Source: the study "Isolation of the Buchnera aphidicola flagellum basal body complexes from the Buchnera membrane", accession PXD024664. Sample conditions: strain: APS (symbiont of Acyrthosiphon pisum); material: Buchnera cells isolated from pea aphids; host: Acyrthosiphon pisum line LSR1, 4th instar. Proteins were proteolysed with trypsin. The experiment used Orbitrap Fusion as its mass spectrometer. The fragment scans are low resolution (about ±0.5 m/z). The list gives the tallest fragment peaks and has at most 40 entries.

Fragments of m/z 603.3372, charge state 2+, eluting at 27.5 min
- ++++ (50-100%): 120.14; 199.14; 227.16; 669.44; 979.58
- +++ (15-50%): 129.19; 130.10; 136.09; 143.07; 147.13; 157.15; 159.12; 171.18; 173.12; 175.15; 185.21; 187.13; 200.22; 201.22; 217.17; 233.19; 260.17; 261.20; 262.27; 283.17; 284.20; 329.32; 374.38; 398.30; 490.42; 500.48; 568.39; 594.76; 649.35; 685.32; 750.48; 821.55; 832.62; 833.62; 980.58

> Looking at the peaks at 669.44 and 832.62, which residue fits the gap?
The gap is 163.18, which matches tyrosine (Y), residue mass 163.06.

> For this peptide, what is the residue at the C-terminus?
Residue: lysine (K).

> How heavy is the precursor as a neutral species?
A neutral mass of 1204.660 Da follows from (m/z − 1.00728) × 2.

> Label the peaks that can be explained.
ion	m/z
y1 +K	147.13
y2 +H	284.20
y3 +N	398.30
y5 +GI	568.39
y6 +T	669.44
y7 +Y	832.62
y8 +F	979.58
y8^2	490.42
b2 +IL	227.16
b3 +F	374.38
y1-18	129.19
a2	199.14
immonium F	120.14
immonium Y	136.09
y7 M+1	833.62
y8 M+1	980.58

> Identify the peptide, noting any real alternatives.
#1 ILFYTGINHK - almost certain

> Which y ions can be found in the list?
y1, y2, y3, y5, y6, y7 and y8.